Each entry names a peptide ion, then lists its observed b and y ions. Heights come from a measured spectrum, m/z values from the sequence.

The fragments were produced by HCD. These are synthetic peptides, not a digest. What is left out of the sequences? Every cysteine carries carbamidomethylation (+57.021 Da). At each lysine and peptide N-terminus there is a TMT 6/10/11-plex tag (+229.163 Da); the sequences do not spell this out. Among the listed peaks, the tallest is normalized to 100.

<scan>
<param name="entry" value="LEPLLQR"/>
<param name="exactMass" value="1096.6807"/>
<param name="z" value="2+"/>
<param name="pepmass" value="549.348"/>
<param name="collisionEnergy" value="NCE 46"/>
<mzs>175.12 303.18 343.25 416.26 472.30 529.35 569.35 626.40 682.43 755.44 795.52</mzs>
<intensities>77 11 44 8 100 3 47 60 42 6 4</intensities>
<annotation>"y1" "y2" "b1" "y3" "b2" "y4" "b3" "y5" "b4" "y6" "b5"</annotation>
</scan>

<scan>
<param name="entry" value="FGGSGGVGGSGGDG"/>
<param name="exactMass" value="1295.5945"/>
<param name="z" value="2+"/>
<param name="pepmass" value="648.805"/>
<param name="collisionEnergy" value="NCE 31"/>
<mzs>191.07 248.09 305.11 377.24 392.14 434.26 449.16 491.28 506.18 578.31 605.25 635.34 692.36 791.42 848.45 905.47 992.50 1049.52 1106.54</mzs>
<intensities>27 7 20 4 13 5 6 5 18 11 5 16 79 100 47 34 26 8 9</intensities>
<annotation>"y2" "y3" "y4" "b1" "y5" "b2" "y6" "b3" "y7" "b4" "y8" "b5" "b6" "b7" "b8" "b9" "b10" "b11" "b12"</annotation>
</scan>

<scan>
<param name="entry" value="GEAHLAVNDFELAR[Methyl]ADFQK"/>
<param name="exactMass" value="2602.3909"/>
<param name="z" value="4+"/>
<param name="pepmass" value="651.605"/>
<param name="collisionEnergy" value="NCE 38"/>
<mzs>312.67 369.21 376.28 404.73 416.23 454.26 487.27 504.33 511.29 539.81 568.80 596.36 624.33 651.40 660.88 706.85 734.41 737.41 766.43 791.92 808.45 837.47 848.95 898.48 934.00 990.54</mzs>
<intensities>100 39 5 38 8 4 34 2 2 2 4 10 27 10 6 1 16 2 2 10 2 3 24 16 17 4</intensities>
<annotation>"b4^2" "b5^2" "y1" "b6^2" "b2" "b7^2" "b3" "y2" "b8^2" "y7^2" "b9^2" "y8^2" "b4" "y3" "y9^2" "b11^2" "y10^2" "b5" "y4" "y11^2" "b6" "y5" "y12^2" "y13^2" "y14^2" "y15^2"</annotation>
</scan>

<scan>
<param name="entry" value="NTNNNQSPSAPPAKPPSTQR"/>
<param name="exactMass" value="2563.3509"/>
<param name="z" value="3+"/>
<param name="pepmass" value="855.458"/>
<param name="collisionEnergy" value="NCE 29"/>
<mzs>175.12 344.21 445.26 521.81 559.30 588.31 605.86 654.39 673.35 685.36 689.90 781.95 787.39 825.46 915.45 940.50 1002.48 1042.62 1060.56 1111.08 1113.66 1186.56 1195.63 1210.71 1257.60 1307.76 1378.80 1465.83 1522.74 1562.89 1649.92</mzs>
<intensities>8 8 4 3 8 3 7 100 10 50 7 22 14 7 21 32 41 2 2 3 3 10 6 23 34 57 4 3 2 12 3</intensities>
<annotation>"y1" "b1" "b2" "y7^2" "b3" "y5" "y9^2" "y10^2" "b4" "y6" "y11^2" "y13^2" "b5" "y14^2" "b6" "b14^2" "b7" "y7" "y18^2" "y19^2" "y8" "b9" "b19^2" "y9" "b10" "y10" "y11" "y12" "b13" "y13" "y14"</annotation>
</scan>

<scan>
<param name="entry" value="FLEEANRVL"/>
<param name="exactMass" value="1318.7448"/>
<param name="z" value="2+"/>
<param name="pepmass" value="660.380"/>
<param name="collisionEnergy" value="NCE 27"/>
<mzs>132.10 231.17 377.24 387.27 490.32 501.31 545.30 572.35 594.83 619.37 701.39 748.41 819.45 933.49 943.52</mzs>
<intensities>2 8 26 3 12 2 100 34 72 27 18 24 7 3 11</intensities>
<annotation>"y1" "y2" "b1" "y3" "b2" "y4" "b7^2" "y5" "b8^2" "b3" "y6" "b4" "b5" "b6" "y8"</annotation>
</scan>

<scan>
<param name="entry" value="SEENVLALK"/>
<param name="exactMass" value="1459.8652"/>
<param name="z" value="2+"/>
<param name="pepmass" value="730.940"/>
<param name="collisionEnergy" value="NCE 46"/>
<mzs>317.20 376.28 446.24 489.36 560.40 575.29 673.48 689.33 772.55 788.40 901.48 972.52</mzs>
<intensities>28 32 37 15 15 53 8 100 1 36 16 6</intensities>
<annotation>"b1" "y1" "b2" "y2" "y3" "b3" "y4" "b4" "y5" "b5" "b6" "b7"</annotation>
</scan>

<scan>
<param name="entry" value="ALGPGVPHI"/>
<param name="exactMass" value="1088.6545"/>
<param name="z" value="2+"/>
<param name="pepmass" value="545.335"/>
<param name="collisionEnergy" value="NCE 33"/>
<mzs>269.16 301.21 366.21 414.29 465.28 471.31 479.79 619.36 625.39 724.46</mzs>
<intensities>25 6 85 9 1 10 24 1 39 100</intensities>
<annotation>"y2" "b1" "y3" "b2" "y4" "b3" "b8^2" "y6" "b5" "b6"</annotation>
</scan>

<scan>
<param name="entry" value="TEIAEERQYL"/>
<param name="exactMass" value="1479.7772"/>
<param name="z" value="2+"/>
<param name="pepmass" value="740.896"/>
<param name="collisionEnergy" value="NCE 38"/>
<mzs>132.10 295.17 331.22 460.26 529.79 573.34 579.32 593.82 644.38 675.35 708.37 773.42 902.47 908.45 1021.53 1150.57</mzs>
<intensities>18 16 36 78 56 57 49 26 72 38 74 100 45 29 32 27</intensities>
<annotation>"y1" "y2" "b1" "b2" "b7^2" "b3" "y4" "b8^2" "b4" "b9^2" "y5" "b5" "b6" "y7" "y8" "y9"</annotation>
</scan>